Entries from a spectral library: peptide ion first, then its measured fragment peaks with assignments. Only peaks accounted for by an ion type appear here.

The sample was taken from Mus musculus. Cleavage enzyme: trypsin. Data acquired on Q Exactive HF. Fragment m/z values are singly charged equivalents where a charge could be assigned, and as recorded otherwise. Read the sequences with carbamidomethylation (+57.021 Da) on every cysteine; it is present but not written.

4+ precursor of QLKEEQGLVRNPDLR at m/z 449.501
101.0716 → 8 a1+
102.0558 → 12 imm(E)
112.0876 → 2 imm(R-NH3)
158.0928 → 3 y1-NH3+
175.1195 → 25 y1+
214.1557 → 4 a2+
224.1400 → 1 b2-H2O+
225.1238 → 2 b2-NH3+
250.6457 → 6 y4++
288.2038 → 100 y2+
403.2317 → 2 y3+
435.2521 → 12 y7++
482.2626 → 6 b4-NH3+
483.2323 → 2 internal RNPD
575.8206 → 7 y10-NH3++
584.3350 → 5 y10++
610.3212 → 2 b5-H2O+
611.3062 → 2 b5-NH3+
614.3262 → 2 y5+
628.3314 → 5 b5+
713.3776 → 2 y12++
1039.6045 → 29 y9+
Confidence: 99%

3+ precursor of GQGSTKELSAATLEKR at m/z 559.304
101.0716 → 8 imm(Q)
102.0556 → 44 imm(E)
115.0871 → 7 internal AA-CO
131.0819 → 9 internal SA-CO
141.0661 → 34 internal SA-H2O
143.0818 → 6 internal AA
145.0976 → 10 internal AT-CO
158.0927 → 20 a2+
159.0766 → 12 internal SA
169.0611 → 78 b2-NH3+
173.0925 → 12 internal AT
173.1288 → 6 internal LS-CO
175.1194 → 65 y1+
186.0877 → 86 b2+
187.1445 → 12 internal TL-CO
197.1288 → 13 internal TL-H2O
201.1238 → 6 internal LS
212.1397 → 10 internal TK-H2O
215.1394 → 10 internal TL
226.0826 → 7 b3-NH3+
230.1503 → 19 internal TK
243.1092 → 12 b3+
243.1344 → 5 internal EL
244.1295 → 4 internal AAT
303.2145 → 65 y2+
359.2164 → 14 y6++
394.7355 → 7 y7++
414.2462 → 4 y3-H2O+
432.2575 → 44 y3+
545.3419 → 44 y4+
646.3895 → 100 y5+
673.8860 → 4 y12++
688.3264 → 9 b7+
699.4147 → 6 y6-H2O+
717.4269 → 61 y6+
788.4636 → 34 y7+
801.4108 → 3 b8+
857.4827 → 3 y8-H2O+
870.4310 → 3 b9-H2O+
875.4965 → 52 y8+
888.4432 → 6 b9+
941.4701 → 3 b10-H2O+
942.4562 → 3 b10-NH3+
959.4792 → 5 b10+
988.5784 → 19 y9+
1117.6241 → 12 y10+
1245.7175 → 5 y11+
1472.8060 → 11 y14-H2O+
1490.8196 → 32 y14+
Confidence: 99%

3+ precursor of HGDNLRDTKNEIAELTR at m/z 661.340
102.0557 → 1 imm(E)
110.0720 → 32 imm(H)
167.0933 → 1 a2+
175.1195 → 6 y1+
195.0883 → 7 b2+
197.1290 → 2 internal LT-H2O
215.1397 → 4 internal LT
225.1240 → 2 internal EI-H2O
243.1346 → 2 internal EI
310.1154 → 3 b3+
389.2518 → 3 y3+
518.2946 → 2 y4+
567.2781 → 1 b10-H2O++
589.3321 → 8 y5+
702.4164 → 5 y6+
808.3719 → 6 b7+
831.4591 → 3 y7+
945.5022 → 4 y8+
1037.5154 → 5 b9+
1134.5330 → 1 b10-NH3+
1151.5592 → 2 b10+
1174.6459 → 3 y10+
1262.5825 → 1 b11-H2O+
1280.6008 → 6 b11+
1365.6886 → 1 a12+
1393.6862 → 4 b12+
1464.7233 → 1 b13+
1593.7666 → 2 b14+
1672.9019 → 6 y14+
1787.9305 → 4 y15+
1827.9270 → 3 y16-NH3+
1844.9504 → 25 y16+
1982.0105 → 100 parent+
Confidence: 99%